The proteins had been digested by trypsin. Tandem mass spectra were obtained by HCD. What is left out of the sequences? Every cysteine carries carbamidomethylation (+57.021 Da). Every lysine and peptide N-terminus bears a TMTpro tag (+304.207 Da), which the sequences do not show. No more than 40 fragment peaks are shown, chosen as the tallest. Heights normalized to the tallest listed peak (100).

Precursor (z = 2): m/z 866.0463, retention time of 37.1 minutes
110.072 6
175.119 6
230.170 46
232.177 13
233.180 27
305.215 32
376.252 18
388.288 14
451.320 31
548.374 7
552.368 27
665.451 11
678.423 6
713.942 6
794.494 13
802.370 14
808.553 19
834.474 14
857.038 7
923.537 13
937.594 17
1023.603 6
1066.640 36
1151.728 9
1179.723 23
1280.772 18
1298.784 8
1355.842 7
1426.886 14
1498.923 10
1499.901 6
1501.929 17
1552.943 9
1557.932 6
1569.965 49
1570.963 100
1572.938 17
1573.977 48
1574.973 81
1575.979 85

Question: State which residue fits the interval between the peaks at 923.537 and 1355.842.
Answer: The spacing comes out at 432.305. That corresponds to lysine (K) with a TMTpro tag, residue mass 432.302.

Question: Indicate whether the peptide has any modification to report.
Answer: No, none.

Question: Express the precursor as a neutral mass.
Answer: It is 1730.078 Da, since (m/z − 1.00728) × 2 gives that value.

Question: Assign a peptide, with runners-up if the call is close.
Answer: {"AKEEITK": "confident"}

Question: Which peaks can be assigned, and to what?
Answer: 1066.640 -> b4+ | 305.215 -> cleaved tag | 451.320 -> y1+ | 552.368 -> y2+ | 1179.723 -> b5+ | 808.553 -> b2+ | 376.252 -> b1+ | 1280.772 -> b6+ | 937.594 -> b3+ | 923.537 -> y5+ | 794.494 -> y4+ | 665.451 -> y3+ | 1151.728 -> a5+ | 1355.842 -> y6+ | 857.038 -> parent-H2O++ | 678.423 -> y6++

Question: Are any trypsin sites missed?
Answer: 1 missed: after K2.